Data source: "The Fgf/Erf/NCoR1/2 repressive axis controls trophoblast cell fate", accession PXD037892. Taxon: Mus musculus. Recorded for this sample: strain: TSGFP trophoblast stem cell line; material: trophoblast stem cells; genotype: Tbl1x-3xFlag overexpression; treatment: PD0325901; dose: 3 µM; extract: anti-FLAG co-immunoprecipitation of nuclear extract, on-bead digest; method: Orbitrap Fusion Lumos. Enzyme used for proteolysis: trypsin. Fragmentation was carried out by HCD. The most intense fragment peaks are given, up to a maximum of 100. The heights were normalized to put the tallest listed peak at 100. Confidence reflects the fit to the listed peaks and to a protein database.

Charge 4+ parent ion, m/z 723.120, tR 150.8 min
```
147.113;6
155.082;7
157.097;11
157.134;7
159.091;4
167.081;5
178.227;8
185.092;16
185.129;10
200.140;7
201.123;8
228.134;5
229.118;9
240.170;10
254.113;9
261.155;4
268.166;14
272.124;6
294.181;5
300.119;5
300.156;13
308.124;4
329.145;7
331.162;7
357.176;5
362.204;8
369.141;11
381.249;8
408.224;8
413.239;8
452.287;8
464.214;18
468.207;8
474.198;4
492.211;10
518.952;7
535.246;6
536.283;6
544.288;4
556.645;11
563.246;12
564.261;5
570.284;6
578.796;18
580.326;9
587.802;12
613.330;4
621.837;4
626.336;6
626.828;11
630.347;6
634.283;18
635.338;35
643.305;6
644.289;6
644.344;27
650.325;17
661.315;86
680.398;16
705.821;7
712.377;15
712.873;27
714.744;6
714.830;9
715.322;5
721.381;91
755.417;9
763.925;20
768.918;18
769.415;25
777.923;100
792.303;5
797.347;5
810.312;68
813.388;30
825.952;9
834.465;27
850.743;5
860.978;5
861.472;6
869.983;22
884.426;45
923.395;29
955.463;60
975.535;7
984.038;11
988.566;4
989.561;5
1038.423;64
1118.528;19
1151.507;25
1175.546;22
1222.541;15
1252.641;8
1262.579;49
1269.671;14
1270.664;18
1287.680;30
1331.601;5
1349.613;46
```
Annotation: 147.113 = y1 | 155.082 = int. PG | 157.097 = int. VG | 157.134 = int. LA-CO | 167.081 = int. PS-H2O | 185.092 = int. PS | 185.129 = int. LA | 200.140 = a2 | 201.123 = int. SI | 228.134 = b2 | 229.118 = int. LD | 261.155 = y2 | 268.166 = int. IPG | 300.119 = int. PSD | 300.156 = int. ALD | 331.162 = y6++ | 362.204 = y3 | 381.249 = int. IPGI | 413.239 = int. LALD | 452.287 = int. PGILA | 518.952 = b16+++ | 544.288 = b11++ | 556.645 = b17+++ | 564.261 = y5 | 578.796 = b12-H2O++ | 580.326 = b18+++ | 587.802 = b12++ | 635.338 = b13-H2O++ | 643.305 = y6-H2O | 644.289 = y6-NH3 | 644.344 = b13++ | 661.315 = y6 | 712.377 = b15-H2O++ | 712.873 = b15-NH3++ | 721.381 = b15++ | 768.918 = b16-H2O++ | 769.415 = b16-NH3++ | 777.923 = b16++ | 792.303 = y7-H2O | 810.312 = y7 | 825.952 = b17-NH3++ | 834.465 = b17++ | 860.978 = b18-H2O++ | 861.472 = b18-NH3++ | 869.983 = b18++ | 923.395 = y8 | 984.038 = b20++ | 1038.423 = y9 | 1151.507 = y10 | 1222.541 = y11 | 1252.641 = y24++ | 1269.671 = b13-H2O | 1270.664 = b13-NH3 | 1287.680 = b13
Peptide: QVASHVGLHSASIPGILALDLC[Methylthio]PSDTNK
Confidence: 0.98
Modifications: methylthio (MMTS) blocking on C22 | Theoretical neutral mass: 2888.4524 Da | Share of listed intensity explained: 64% | Cleavages seen: 17 of 27 | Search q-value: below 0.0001 | From protein: Pre-mRNA-processing factor 19 (Prpf19, Q99KP6) | Taxon: Mus musculus | Neutral mass: 2888.451 Da | Residues the ladder does not order: Q1-V2, A3-S4, H5-A11, P14-G15, S24-D25